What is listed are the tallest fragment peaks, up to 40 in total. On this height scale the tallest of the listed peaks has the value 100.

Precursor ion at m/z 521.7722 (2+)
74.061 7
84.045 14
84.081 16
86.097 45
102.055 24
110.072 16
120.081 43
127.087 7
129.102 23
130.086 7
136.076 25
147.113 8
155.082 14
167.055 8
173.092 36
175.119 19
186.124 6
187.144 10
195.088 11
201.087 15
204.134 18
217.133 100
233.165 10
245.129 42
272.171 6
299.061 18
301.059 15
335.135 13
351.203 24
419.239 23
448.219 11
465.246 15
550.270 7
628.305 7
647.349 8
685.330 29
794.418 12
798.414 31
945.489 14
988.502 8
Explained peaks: y1 +K = 147.113 | y2 +G = 204.134 | y3 +F = 351.203 | y4 +N = 465.246 | y5 +Y = 628.305 | y6 +G = 685.330 | y7 +L = 798.414 | y8 +F = 945.489 | b2 +PF = 245.129 | y1-H2O = 129.102 | y1-NH3 = 130.086 | y2-H2O = 186.124 | y4-NH3 = 448.219 | a2 = 217.133 | internal-GYN = 335.135 | K-NH3 immonium = 84.081 | L/I immonium = 86.097 | F immonium = 120.081 | Y immonium = 136.076
Possible peptides:
1) PFLGYNFGK 99%
Molecular formula: C52H71N11O12; Monoisotopic mass: 1041.5284 Da; Precursor error: +1.4 ppm; Share of listed intensity explained: 62%; Backbone bonds with an ion: 8 of 8; Protein match: phosphoenolpyruvate carboxykinase (GTP) (DPMN_174514, A0A9D4E6I1); Position in protein: 505-513; Taxon: Dreissena polymorpha; Measured neutral mass: 1041.530 Da; Residues whose order the peaks leave open: none

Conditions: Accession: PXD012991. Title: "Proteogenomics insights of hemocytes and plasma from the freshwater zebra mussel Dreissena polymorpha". Organism: Dreissena polymorpha. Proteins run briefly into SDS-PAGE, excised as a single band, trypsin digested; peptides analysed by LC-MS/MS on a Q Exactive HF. The proteins underwent trypsin digestion.